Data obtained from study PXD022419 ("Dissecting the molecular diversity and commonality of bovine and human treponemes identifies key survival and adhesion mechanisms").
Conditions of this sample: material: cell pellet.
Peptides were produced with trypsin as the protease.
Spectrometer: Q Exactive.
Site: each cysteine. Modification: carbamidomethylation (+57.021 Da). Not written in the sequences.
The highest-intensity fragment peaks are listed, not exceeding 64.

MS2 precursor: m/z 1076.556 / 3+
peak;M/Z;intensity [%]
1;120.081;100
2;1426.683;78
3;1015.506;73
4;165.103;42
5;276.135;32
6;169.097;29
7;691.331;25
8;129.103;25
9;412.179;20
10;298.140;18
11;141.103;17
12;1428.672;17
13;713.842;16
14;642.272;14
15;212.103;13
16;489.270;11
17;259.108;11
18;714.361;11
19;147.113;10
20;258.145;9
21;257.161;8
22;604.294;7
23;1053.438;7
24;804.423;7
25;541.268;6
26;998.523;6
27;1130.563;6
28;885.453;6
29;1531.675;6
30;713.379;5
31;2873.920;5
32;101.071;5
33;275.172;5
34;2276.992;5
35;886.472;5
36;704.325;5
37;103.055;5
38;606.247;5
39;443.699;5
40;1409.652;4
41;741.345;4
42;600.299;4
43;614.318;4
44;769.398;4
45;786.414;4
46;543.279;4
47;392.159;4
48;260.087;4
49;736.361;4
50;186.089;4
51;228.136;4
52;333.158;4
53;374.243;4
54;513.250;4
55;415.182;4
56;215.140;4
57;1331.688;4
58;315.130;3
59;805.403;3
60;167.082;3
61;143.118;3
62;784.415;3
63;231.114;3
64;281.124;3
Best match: FQGGTTLVLTAKEDAVGIPAENPNLSDDVQK (confidence 0.90)
Molecular formula: C140H227N37O50
Calculated monoisotopic mass: 3226.6358 Da
Backbone bonds with an ion: 11 of 30
Identified fragments: Q immonium at 101.071; F immonium at 120.081; y(1)-H2O at 129.103; int PA-CO at 141.103; y(1) at 147.113; int PA at 169.097; int QG at 186.089; int NP at 212.103; int TL at 215.140; int NL at 228.136; y(2)-H2O at 257.161; y(2)-NH3 at 258.145; b(2)-NH3 at 259.108; y(2) at 275.172; b(2) at 276.135; int PAE at 298.140; int AEN at 315.130; b(3) at 333.158; y(3) at 374.243; int EDAV at 415.182; y(4) at 489.270; y(5) at 604.294; int PNLSDD at 642.272; y(6) at 691.331; y(13)++ at 713.842; b(8)-H2O at 786.414; b(8) at 804.423; y(9) at 1015.506; y(13)-NH3 at 1409.652; y(13) at 1426.683